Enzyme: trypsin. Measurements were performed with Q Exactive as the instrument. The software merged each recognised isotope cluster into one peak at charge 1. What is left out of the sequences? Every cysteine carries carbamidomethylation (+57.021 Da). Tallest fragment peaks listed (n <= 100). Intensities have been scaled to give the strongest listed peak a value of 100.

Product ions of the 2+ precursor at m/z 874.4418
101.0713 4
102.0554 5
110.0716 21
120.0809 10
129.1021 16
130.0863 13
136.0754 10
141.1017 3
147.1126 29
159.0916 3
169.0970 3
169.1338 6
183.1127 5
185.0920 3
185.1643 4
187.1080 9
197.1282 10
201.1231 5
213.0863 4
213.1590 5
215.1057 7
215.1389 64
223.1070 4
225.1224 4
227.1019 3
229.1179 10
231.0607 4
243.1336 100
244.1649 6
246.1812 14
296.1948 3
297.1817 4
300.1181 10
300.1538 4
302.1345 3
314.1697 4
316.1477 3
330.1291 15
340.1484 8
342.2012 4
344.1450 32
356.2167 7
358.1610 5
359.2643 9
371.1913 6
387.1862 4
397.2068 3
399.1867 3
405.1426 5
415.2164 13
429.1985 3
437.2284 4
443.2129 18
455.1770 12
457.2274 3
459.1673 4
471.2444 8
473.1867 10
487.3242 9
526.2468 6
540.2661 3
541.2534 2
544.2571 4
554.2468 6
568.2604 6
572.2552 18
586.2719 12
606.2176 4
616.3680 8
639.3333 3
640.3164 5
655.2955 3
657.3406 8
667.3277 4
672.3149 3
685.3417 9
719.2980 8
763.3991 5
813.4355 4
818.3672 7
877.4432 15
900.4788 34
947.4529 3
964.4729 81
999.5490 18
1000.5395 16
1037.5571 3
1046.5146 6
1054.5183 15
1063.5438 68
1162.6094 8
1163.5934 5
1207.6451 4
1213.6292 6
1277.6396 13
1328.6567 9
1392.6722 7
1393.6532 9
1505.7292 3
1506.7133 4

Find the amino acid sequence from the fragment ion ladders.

Precursor: m/z 874.4418; charge: 2+; neutral mass: 1746.869 Da.

y series, read from the C-terminus, starting from water plus a proton (19.018):
y1 147.1126: +128.0948 = K
y2 246.1812: +99.0686 = V
y3 359.2643: +113.0831 = L/I
y4 487.3242: +128.0599 = Q
y5 616.3680: +129.0438 = E
y6 763.3991: +147.0311 = M(+15.99)
y7 877.4432: +114.0441 = N
y8 964.4729: +87.0297 = S
y9 1063.5438: +99.0709 = V
y10 1162.6094: +99.0656 = V
y11 1277.6396: +115.0302 = D
y12 1392.6722: +115.0326 = D
From the last y ion up to MH+: 355.20 = a gap, not read here

Series: b; read from: N-terminus; start: a proton (1.007):
b2 243.1336: +242.1263 = a gap (could be E + L/I, or K + N, in either order)
b3 356.2167: +113.0831 = L/I
b4 471.2444: +115.0277 = D
b5 586.2719: +115.0275 = D
b6 685.3417: +99.0698 = V

So far the sequence reads [242.1263 Da]LDDVVSNM[Oxidation]EQLVK, with masses in place of the unread parts. Read L as L or I.

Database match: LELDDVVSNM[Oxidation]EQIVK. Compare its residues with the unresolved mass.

Gap 242.1263 -> LE (242.127)
Calculated mass 1746.871 Da; observed 1746.869 Da.

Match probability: 99%
Peaks accounted for: 101.0713 is imm. Q, 102.0554 is imm. E, 129.1021 is y1-H2O, 130.0863 is y1-NH3, 147.1126 is y1, 169.0970 is int. VS-H2O, 185.1643 is int. IV-CO, 187.1080 is int. VS, 201.1231 is int. LD-CO, 213.1590 is int. IV, 215.1389 is a2, 225.1224 is b2-H2O, 229.1179 is int. LD, 231.0607 is int. DD, 243.1336 is b2, 246.1812 is y2, 314.1697 is int. DVV, 330.1291 is int. DDV, 340.1484 is int. ELD-H2O, 344.1450 is int. LDD, 356.2167 is b3, 358.1610 is int. ELD, 359.2643 is y3, 371.1913 is int. EQI, 405.1426 is int. M[Oxidation]EQ, 429.1985 is int. DDVV, 443.2129 is int. LDDV, 471.2444 is b4, 473.1867 is int. ELDD, 487.3242 is y4, 568.2604 is b5-H2O, 586.2719 is b5, 616.3680 is y5, 657.3406 is a6, 667.3277 is b6-H2O, 685.3417 is b6, 763.3991 is y6, 877.4432 is y7, 900.4788 is y8-CH4SO, 947.4529 is y8-NH3, 964.4729 is y8, 999.5490 is y9-CH4SO, 1046.5146 is y9-NH3, 1063.5438 is y9, 1162.6094 is y10, 1277.6396 is y11, 1392.6722 is y12